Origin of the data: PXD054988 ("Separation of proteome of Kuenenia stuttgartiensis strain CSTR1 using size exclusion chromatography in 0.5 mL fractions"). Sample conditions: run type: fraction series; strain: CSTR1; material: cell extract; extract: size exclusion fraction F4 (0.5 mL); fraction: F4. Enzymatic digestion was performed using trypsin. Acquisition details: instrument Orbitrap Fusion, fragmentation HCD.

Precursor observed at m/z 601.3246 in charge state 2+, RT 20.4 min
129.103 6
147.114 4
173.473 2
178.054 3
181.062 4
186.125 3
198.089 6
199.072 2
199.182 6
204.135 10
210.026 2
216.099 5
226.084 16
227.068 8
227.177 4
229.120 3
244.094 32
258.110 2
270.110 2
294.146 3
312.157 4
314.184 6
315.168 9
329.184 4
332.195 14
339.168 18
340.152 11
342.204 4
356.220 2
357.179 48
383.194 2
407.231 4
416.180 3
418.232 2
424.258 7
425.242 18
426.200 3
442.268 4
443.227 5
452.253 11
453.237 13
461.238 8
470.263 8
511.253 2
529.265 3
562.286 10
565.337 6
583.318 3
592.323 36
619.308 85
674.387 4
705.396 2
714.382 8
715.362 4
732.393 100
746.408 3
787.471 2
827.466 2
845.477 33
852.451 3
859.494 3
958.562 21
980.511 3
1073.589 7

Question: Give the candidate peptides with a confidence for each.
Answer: QDLILGTEQGK
Estimated probability: 0.99

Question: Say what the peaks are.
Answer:
129.103	y_1-H2O
147.114	y_1
186.125	y_2-H2O
199.182	int LI-CO
204.135	y_2
216.099	a_2
226.084	b_2-H2O
227.068	b_2-NH3
227.177	int LI
229.120	int DL
244.094	b_2
258.110	int EQ
314.184	y_3-H2O
315.168	y_3-NH3
329.184	a_3
332.195	y_3
339.168	b_3-H2O
340.152	b_3-NH3
342.204	int DLI
357.179	b_3
416.180	int GTEQ
442.268	a_4
443.227	y_4-H2O
452.253	b_4-H2O
453.237	b_4-NH3
461.238	y_4
470.263	b_4
562.286	y_5
565.337	b_5-H2O
592.323	precursor-H2O++
619.308	y_6
714.382	y_7-H2O
715.362	y_7-NH3
732.393	y_7
827.466	y_8-H2O
845.477	y_8
852.451	b_8-H2O
958.562	y_9
980.511	b_9-H2O
1073.589	y_10